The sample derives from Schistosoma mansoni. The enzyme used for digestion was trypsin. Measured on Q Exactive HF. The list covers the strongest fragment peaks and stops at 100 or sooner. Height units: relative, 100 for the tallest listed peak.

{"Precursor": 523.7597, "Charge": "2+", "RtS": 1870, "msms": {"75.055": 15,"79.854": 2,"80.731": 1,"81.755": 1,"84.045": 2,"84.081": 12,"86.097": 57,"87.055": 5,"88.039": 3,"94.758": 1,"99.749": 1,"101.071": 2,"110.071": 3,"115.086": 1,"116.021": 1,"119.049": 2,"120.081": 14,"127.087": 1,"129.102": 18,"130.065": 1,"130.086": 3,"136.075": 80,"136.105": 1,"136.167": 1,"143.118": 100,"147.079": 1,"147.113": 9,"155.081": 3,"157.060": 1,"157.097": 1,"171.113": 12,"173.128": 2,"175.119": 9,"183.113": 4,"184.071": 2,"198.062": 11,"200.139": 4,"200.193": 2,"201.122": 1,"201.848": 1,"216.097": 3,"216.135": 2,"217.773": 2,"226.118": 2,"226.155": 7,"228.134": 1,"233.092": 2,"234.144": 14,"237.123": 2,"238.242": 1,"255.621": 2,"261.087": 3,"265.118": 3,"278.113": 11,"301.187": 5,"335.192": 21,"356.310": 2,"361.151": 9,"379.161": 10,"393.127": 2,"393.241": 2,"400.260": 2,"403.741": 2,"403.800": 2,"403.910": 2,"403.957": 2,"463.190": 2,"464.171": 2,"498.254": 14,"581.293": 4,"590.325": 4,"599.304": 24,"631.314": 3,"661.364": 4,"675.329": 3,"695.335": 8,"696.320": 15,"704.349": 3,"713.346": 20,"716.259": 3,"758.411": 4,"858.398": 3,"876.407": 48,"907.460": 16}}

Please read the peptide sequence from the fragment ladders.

With a charge of 2+, the precursor at m/z 523.7597 amounts to 1045.505 Da as a neutral molecule.

y series read C-terminus first; origin at water plus a proton (19.018):
y1 147.113: +128.095 = K
y2 234.144: +87.031 = S
y3 335.192: +101.048 = T
y4 498.254: +163.062 = Y
y5 599.304: +101.050 = T
y6 713.346: +114.042 = N
y7 876.407: +163.061 = Y
From the last y ion to the intact peptide (MH+): 170.11 = possibly A + V, or G + L/I (order not shown)

Result: <170.11>YNTYTSK, incomplete where a mass is shown.

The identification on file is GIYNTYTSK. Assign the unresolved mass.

170.11 = GI (calculated 170.106)
The peptide's calculated mass is 1045.508 Da.

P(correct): 99%
Labelled peaks:
143.118,a2
136.075,imm Y
86.097,imm L/I
876.407,y7
599.304,y5
335.192,y3
713.346,y6
129.102,y1-H2O
696.320,y6-NH3
234.144,y2
498.254,y4
171.113,b2
84.081,imm K-NH3
278.113,YN internal
379.161,YNT internal
147.113,y1
361.151,YNT-H2O internal
695.335,y6-H2O
87.055,imm N
581.293,y5-H2O
858.398,y7-H2O
130.086,y1-NH3
265.118,TY internal
216.097,NT internal
237.123,TY-CO internal
216.135,y2-H2O